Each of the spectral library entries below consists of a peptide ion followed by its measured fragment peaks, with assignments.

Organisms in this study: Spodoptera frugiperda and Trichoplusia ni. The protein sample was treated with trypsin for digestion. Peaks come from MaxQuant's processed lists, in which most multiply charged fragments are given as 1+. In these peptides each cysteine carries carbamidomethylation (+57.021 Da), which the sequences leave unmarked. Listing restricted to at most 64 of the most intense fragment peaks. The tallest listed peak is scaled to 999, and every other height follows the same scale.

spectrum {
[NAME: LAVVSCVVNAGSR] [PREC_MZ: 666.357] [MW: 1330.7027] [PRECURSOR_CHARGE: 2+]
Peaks
1147.588  106 "y11", 1048.518  487 "y10", 1030.507  60 "y10-H2O"
955.442  48, 949.450  999 "y9", 932.437  46
862.419  291 "y8", 769.374  70, 702.389  191 "y7"
603.321  276 "y6", 504.252  160 "y5", 487.225  55 "y5-NH3"
472.288  35, 456.317  46, 446.208  48 "internal VVSC"
390.205  95 "y4", 379.197  46, 355.270  41
353.218  35, 347.137  64 "internal VSC", 329.127  36 "internal VSC-H2O"
319.172  66 "y3", 304.161  42, 284.196  431 "b3"
279.117  53, 277.118  76, 276.153  52
267.115  222, 258.144  63, 251.121  86
248.070  52 "internal SC", 246.181  53, 239.175  175
216.098  45 "internal AGS", 215.139  46, 213.159  56
211.144  64, 201.123  68, 200.139  59
199.144  85 "internal VV", 187.107  53 "internal VS", 185.164  102
185.128  802 "b2", 183.149  99, 183.113  36
183.055  42, 175.119  234 "y1", 173.128  64
171.149  171 "internal VV-CO", 171.113  71 "internal AV", 169.097  40 "internal VS-H2O"
159.112  38 "internal VS-CO", 158.092  54 "y1-NH3", 157.133  262 "a2"
156.077  141, 147.113  223, 143.118  41 "internal AV-CO"
136.076  147, 133.043  51 "immonium C(cam)", 130.086  140
129.102  241, 120.081  433, 115.087  41
110.071  297
}
Confidence in the match: confident, 99%

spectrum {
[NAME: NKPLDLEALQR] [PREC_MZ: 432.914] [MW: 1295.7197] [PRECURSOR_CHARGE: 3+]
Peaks
799.465  598, 726.422  636, 716.438  109
679.380  297, 617.377  136, 616.341  155 "y5"
603.354  485, 602.351  221, 598.331  122 "y5-H2O"
588.349  104, 582.307  307, 568.308  219 "b5"
566.291  113, 554.302  139, 553.298  74 "b10-NH3++"
532.318  151, 531.314  97, 518.309  702
487.299  532 "y4", 481.253  193, 437.251  79
435.272  569 "b4-H2O", 429.181  121, 416.263  225 "y3"
409.207  126, 357.177  404, 332.162  141
326.171  256, 317.219  409, 303.177  229 "y2"
294.182  219, 288.203  240, 286.140  418
282.145  208, 261.127  232, 254.150  144
246.181  349, 243.145  84 "b2", 235.126  95
233.132  672, 226.119  135 "b2-NH3", 215.139  90
209.092  100, 201.123  78, 197.129  87
187.071  304, 185.128  112, 183.077  83
175.119  781 "y1", 171.113  90, 169.134  475
166.086  140, 159.077  80, 158.092  81 "y1-NH3"
157.134  337, 155.082  131, 147.113  999
143.118  123, 141.102  99, 136.076  82
130.086  497, 129.102  652, 120.081  445
110.072  103
}
Confidence in the match: confident, 99%

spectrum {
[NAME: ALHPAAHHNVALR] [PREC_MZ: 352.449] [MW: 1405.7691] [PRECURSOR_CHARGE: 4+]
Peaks
1085.598  249 "y10", 1068.576  45 "y10-NH3", 988.543  77 "y9"
949.472  26 "b9", 917.502  75 "y8", 846.471  161 "y7"
836.424  24, 835.431  39 "b8", 819.405  26
765.352  50, 709.411  317 "y6", 698.371  61 "b7"
692.384  26 "y6-NH3", 628.294  95 "internal PAAHHN", 623.314  24
600.298  32, 591.329  35, 590.314  47
572.354  168 "y5", 514.252  65 "internal PAAHH", 492.268  28
486.258  45 "y9-NH3++", 476.266  22, 458.310  65 "y4"
377.193  74 "internal HPAA", 359.240  216 "y3", 349.198  48
326.132  58, 322.188  107 "b3", 304.177  49 "b3-H2O"
291.938  28, 288.203  131 "y2", 275.124  29 "internal HH"
273.926  434, 272.172  68, 271.176  31 "y2-NH3"
252.110  35 "internal HN", 251.151  209 "internal LH", 240.135  28 "internal PAA"
235.119  43 "internal HP", 234.124  97, 229.937  24
228.928  26, 223.155  76 "internal LH-CO", 214.972  39
209.104  38 "internal AH", 204.084  53, 196.962  46
187.144  36, 186.124  22, 185.129  29 "b2"
181.109  30 "internal AH-CO", 178.134  53, 175.119  232 "y1"
169.097  61 "internal PA", 166.061  124, 158.093  43 "y1-NH3"
157.134  150 "a2", 147.113  24, 141.102  46 "internal PA-CO"
138.066  25, 129.102  30, 115.087  23
110.072  999 "immonium H"
}
Confidence in the match: confident, 99%

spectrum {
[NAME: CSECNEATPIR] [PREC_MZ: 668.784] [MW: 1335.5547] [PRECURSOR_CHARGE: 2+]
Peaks
1318.552  52, 1176.532  229 "y10", 1159.509  44 "y10-NH3"
1108.518  141, 1089.499  523 "y9", 1071.484  181 "y9-H2O"
960.456  691 "y8", 950.449  43, 943.430  106 "y8-NH3"
916.437  43, 866.389  55, 800.426  552 "y7"
783.403  79 "y7-NH3", 766.328  86, 763.203  42 "b6-NH3"
686.384  329 "y6", 557.341  651 "y5", 549.252  107
539.329  57 "y5-H2O", 486.304  397 "y4", 469.278  42 "y4-NH3"
442.278  76, 404.123  85 "internal ECN", 394.139  56
385.256  999 "y3", 377.112  300 "b3", 368.229  276 "y3-NH3"
359.102  362 "b3-H2O", 342.074  45, 315.130  44 "internal NEA"
290.080  54 "internal EC", 275.081  82 "internal CN", 272.070  49 "internal EC-H2O"
268.093  76, 248.070  326 "b2", 244.095  64 "internal NE"
231.043  53, 230.113  39, 230.060  244 "b2-H2O"
228.134  115, 220.075  445 "a2", 217.082  55 "internal SE"
213.033  44, 211.144  54 "internal PI", 211.108  62
203.049  98, 202.064  70, 199.071  53 "internal SE-H2O"
185.038  46, 183.149  63 "internal PI-CO", 175.119  518 "y1"
175.054  115, 161.038  64, 158.092  42 "y1-NH3"
157.061  269, 147.113  50, 139.050  123
133.043  554 "a1", 129.102  63, 129.066  167
117.103  113, 116.017  67, 111.056  84
110.072  40
}
Confidence in the match: confident, 99%